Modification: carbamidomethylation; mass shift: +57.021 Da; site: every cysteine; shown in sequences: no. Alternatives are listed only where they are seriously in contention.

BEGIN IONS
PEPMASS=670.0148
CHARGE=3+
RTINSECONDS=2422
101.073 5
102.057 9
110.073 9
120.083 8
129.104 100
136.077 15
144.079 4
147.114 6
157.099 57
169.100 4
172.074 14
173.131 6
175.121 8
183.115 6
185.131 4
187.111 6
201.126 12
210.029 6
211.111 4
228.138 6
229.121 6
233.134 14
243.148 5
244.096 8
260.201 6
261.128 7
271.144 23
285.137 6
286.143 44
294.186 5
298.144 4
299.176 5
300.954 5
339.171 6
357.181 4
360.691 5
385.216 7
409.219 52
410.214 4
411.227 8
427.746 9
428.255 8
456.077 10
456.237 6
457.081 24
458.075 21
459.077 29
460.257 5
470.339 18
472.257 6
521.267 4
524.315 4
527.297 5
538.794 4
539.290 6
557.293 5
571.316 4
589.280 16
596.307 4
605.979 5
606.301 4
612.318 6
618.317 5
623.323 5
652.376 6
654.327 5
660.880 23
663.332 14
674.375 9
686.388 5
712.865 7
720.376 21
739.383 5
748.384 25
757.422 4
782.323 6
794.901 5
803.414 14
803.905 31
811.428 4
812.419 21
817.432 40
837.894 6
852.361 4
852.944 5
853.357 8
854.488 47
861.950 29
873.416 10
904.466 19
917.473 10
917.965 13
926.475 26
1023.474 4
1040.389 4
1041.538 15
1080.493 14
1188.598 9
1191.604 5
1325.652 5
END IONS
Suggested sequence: GVEVQAVHFHSPPYTSPR
Estimated confidence: confident, 99%
Formula: C91H134N26O26
Theoretical neutral mass: 2006.9963 Da
Intensity explained: 60%
Cleavages seen: 14 of 17
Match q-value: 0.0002
Interpreted peaks: 101.073 Imm-Q; 102.057 Imm-E; 110.073 Imm-H; 120.083 Imm-F; 129.104 a2; 136.077 Imm-Y; 157.099 b2; 175.121 y1; 201.126 int VE-CO; 211.111 int VE-H2O; 228.138 int VQ; 229.121 int VE; 233.134 int PY-CO; 261.128 int PY; 285.137 int HF; 286.143 b3; 299.176 int VQA; 339.171 int EVQ-H2O; 357.181 int EVQ; 360.691 y6^2; 385.216 b4; 409.219 y7^2; 460.257 y4; 521.267 y9^2; 596.307 b11^2; 606.301 y5-NH3; 623.323 y5; 654.327 y11-H2O^2; 663.332 y11^2; 712.865 y12^2; 720.376 y6; 739.383 y13-H2O^2; 748.384 y13^2; 803.414 b8-NH3; 803.905 y14-NH3^2; 812.419 y14^2; 817.432 y7; 852.944 y15-H2O^2; 861.950 y15^2; 904.466 y8; 917.473 y16-H2O^2; 917.965 y16-NH3^2; 926.475 y16^2; 1188.598 y10; 1191.604 b11; 1325.652 y11

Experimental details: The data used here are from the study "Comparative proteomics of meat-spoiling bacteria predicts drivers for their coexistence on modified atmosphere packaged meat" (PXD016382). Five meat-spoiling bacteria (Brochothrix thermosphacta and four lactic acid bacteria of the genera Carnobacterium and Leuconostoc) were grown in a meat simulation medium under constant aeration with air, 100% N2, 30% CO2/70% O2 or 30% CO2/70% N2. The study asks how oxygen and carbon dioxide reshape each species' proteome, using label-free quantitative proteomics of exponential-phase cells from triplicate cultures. Digestion enzyme: trypsin. The spectra come from Q Exactive HF-X, and fragmentation was by HCD.